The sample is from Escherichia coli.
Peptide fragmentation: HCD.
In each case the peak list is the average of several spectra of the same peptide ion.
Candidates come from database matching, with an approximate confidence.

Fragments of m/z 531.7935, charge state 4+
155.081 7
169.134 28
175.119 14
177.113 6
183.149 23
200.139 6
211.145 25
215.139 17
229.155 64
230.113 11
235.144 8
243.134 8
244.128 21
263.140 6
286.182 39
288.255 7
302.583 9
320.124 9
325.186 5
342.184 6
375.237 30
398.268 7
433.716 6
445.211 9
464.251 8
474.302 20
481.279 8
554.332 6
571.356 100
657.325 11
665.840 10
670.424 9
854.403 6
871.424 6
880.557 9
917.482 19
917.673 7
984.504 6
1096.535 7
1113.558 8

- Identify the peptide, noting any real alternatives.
  1. GPLNVFENIEMPLVPVLSR (confidence 99%)

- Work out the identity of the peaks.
  b2+: 155.081
y1+: 175.119
int PL-CO: 183.149
int PL: 211.145
int IE-CO: 215.139
int IE: 243.134
y5++: 286.182
int PLN: 325.186
int MPL: 342.184
y3+: 375.237
b5-NH3+: 464.251
y4+: 474.302
b5+: 481.279
y5-NH3+: 554.332
y5+: 571.356
y6+: 670.424
b8-NH3+: 854.403
b8+: 871.424
y8+: 880.557
b9+: 984.504
b10-NH3+: 1096.535
b10+: 1113.558

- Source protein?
  DNA polymerase I (polA, P00582), residues 521 to 539.

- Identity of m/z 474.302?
  The identity of the m/z 474.302 peak is y4+: the last 4 residues (VLSR), charge 1+.

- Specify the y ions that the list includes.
  y1, y3, y4, y5, y6 and y8.